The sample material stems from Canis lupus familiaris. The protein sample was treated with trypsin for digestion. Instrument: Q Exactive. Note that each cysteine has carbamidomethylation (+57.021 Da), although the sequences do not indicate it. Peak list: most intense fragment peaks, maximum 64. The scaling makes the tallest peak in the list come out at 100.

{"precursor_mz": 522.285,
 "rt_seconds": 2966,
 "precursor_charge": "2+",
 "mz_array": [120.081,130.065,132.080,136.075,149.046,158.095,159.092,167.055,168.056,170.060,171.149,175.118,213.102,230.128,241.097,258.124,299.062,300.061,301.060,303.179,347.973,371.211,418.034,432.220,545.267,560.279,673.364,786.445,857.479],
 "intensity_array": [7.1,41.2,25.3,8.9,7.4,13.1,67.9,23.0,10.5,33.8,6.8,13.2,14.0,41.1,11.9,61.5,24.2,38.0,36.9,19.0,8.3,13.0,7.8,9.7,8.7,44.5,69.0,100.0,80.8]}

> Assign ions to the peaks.
175.118 y1; 303.179 y2; 432.220 y3; 560.279 y4; 673.364 y5; 786.445 y6; 857.479 y7; 258.124 b2; 371.211 b3; 158.095 y1-NH3; 230.128 a2; 159.092 Imm-W

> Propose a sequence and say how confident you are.
WALLQEQR
Chance of being right: 0.99
Lower-ranked matches: nothing close